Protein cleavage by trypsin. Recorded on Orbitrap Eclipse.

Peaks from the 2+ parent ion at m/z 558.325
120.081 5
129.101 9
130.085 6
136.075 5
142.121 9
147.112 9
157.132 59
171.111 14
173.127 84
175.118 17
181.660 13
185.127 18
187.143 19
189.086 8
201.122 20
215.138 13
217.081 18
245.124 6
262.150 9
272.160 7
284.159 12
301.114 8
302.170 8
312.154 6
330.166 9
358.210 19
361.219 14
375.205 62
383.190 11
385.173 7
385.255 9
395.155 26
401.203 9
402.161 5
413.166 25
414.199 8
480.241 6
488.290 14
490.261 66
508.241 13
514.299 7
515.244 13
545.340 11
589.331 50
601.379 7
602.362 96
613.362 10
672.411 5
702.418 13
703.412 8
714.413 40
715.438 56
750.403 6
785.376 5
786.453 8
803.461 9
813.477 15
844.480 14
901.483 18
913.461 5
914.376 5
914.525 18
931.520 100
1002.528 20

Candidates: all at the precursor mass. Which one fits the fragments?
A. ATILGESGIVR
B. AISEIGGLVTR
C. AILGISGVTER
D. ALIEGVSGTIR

Choose B, AISEIGGLVTR. The b and y ion matches total 1 for A, 9 for B, 3 for C and 3 for D.

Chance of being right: 99%
Interpreted peaks:
y1	175.12
y5	545.34
y6	602.36
y7	715.44
y8	844.48
y9	931.52
b2	185.13
b3	272.16
b4	401.20
y3-NH3	358.21
y10-NH3 2+	514.30
b4-H2O	383.19
a2	157.13
Likely co-fragmented peptide: ITDNALIPMK, charge 2, m/z 558.31; its peaks: y1 147.11, b2 215.14, b3 330.17, y3 375.21, y4 488.29, b5 515.24, y6 672.41, y7 786.45, y8 901.48, y9 1002.53